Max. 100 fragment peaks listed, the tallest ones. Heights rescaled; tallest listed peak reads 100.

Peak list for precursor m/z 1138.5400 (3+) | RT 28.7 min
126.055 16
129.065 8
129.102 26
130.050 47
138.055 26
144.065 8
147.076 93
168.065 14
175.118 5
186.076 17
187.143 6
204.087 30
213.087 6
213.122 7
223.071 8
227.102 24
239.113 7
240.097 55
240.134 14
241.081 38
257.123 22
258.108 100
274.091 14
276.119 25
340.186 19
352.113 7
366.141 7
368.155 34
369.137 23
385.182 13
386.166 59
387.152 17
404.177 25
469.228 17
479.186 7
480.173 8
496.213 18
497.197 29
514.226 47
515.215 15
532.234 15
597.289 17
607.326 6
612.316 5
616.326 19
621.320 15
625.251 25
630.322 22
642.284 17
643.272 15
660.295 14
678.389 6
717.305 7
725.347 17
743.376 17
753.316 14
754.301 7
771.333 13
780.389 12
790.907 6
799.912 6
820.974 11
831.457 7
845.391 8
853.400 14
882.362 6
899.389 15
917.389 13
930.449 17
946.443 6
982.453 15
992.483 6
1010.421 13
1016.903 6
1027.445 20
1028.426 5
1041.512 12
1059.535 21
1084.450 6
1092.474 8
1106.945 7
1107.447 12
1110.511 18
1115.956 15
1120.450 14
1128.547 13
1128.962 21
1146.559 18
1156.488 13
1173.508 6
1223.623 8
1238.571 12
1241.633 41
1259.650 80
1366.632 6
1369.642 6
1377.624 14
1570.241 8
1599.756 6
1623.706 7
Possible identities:
1. EKESQDKTLSLPELEQQQEQQQEQQQEQ	99%
Elemental formula: C139H225N41O59 | Protein match: Apolipoprotein A-IV (APOA4, P06727) | Location: 360-387 | Organism: Homo sapiens | Precursor neutral mass: 3412.598 Da
Annotation:
  258.108 y2-H2O
  147.076 y1
  1259.650 b11
  386.166 y3-H2O
  514.226 y4-H2O
  130.050 y1-NH3
  1241.633 b11-H2O
  276.119 y2
  404.177 y3
  227.102 internal PE
  630.322 b11^2
  257.123 internal QQ
  1059.535 b9
  1027.445 y8-H2O
  340.186 internal LPE
  1146.559 b10
  743.376 b13^2
  642.284 y5-H2O
  469.228 internal PELE
  387.152 y3-NH3
  597.289 internal PELEQ
  725.347 internal PELEQQ
  621.320 b11-H2O^2
  643.272 y5-NH3
  899.389 y7-H2O
  532.234 y4
  515.215 y4-NH3
  660.295 y5
  240.134 b2-H2O
  771.333 y6-H2O
  385.182 internal QQQ
  1156.488 y9-NH3
  1128.547 b10-H2O
  917.389 y7
  1041.512 b9-H2O
  129.065 y1-H2O
  845.391 b7
  1570.241 y26-NH3^2
  717.305 b6
  799.912 b14^2
  790.907 b14-H2O^2
  992.483 b17^2
  1173.508 y9
  946.443 b8
  1028.426 y8-NH3

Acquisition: The origin of the sample is Homo sapiens. Sample conditions: material: urine; clinical group: healthy; extract: protein fraction (ultrafiltration retentate, digested); fraction: fraction 6; method: LC-MS/MS, Q Exactive. Peptide fragmentation: HCD.